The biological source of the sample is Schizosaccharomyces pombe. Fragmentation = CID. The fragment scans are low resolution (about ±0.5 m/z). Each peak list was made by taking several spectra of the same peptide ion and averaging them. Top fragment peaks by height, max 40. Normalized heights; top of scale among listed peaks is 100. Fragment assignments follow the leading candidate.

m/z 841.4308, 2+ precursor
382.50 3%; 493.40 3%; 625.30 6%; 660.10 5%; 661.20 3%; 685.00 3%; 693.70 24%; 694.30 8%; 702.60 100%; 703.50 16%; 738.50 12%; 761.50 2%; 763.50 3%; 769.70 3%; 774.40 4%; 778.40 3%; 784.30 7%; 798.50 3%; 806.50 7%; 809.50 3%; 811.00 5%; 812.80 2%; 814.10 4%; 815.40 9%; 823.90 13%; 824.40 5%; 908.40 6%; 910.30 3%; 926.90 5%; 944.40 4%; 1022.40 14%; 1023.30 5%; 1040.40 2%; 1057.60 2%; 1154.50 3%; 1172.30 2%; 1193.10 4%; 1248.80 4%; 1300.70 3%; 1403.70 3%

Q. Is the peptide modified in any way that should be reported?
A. No, none to report.

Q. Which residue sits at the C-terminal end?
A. That is histidine (H).

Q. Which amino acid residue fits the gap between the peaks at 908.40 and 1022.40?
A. It works out to 114.00, which fits asparagine (N) (residue mass 114.04).

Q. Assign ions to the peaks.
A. 625.30: y5 | 738.50: y6 +L | 908.40: y8 +GI | 1022.40: y9 +N | 1403.70: y13 | 702.60: y13 2+ | 660.10: b6 | 774.40: b7 +N | 944.40: b9 +GI | 1057.60: b10 +L | 1300.70: b12 +DQ | 1040.40: b10-NH3 | 1154.50: b11-H2O | 693.70: y13-H2O 2+ or y13-NH3 2+ | 661.20: b6 iso1 | 1023.30: y9 iso1

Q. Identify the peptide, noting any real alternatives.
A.
#1 DYPNGINGILDQLLH	99%

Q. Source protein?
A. Ubiquitin-conjugating enzyme E2 1 (ubc1, O74810), residues 203 to 217.

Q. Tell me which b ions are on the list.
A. b6, b7, b9, b10 and b12.

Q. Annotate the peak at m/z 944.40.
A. m/z: 944.40 | Ion: b9 | Description: the first 9 residues (DYPNGINGI), charge 1+

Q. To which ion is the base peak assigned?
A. It is y13 2+ at m/z 702.60: the last 13 residues (PNGINGILDQLLH), charge 2+.